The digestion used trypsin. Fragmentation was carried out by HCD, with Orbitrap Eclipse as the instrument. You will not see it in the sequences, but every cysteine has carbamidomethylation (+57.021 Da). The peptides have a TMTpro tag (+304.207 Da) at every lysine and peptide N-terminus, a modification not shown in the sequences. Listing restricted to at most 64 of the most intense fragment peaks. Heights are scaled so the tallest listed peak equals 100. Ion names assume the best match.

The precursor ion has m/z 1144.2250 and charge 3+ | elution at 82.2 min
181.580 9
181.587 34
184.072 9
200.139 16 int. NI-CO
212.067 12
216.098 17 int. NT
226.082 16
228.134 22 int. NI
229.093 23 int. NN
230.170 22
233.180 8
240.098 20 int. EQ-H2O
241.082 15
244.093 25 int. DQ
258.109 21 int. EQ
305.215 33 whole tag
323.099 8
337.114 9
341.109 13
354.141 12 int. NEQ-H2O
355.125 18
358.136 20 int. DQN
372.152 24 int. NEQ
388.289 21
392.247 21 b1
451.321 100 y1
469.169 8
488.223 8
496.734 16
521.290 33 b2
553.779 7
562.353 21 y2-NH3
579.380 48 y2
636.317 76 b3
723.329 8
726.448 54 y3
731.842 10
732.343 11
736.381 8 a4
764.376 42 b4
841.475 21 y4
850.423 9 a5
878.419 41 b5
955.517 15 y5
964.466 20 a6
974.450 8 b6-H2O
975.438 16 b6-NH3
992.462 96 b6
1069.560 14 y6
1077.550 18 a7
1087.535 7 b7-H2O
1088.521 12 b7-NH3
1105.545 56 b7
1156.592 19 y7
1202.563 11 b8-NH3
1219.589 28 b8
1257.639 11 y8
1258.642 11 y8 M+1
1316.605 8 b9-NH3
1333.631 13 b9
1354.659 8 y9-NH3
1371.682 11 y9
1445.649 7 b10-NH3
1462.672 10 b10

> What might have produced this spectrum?
SEDQNNINNEQENILNTSNNDFQK 99%

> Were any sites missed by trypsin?
There are none.

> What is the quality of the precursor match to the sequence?
The calculated m/z comes out at 1144.2249, for an error of +0.1 ppm.

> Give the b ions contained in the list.
b1, b2, b3, b4, b5, b6, b7, b8, b9 and b10.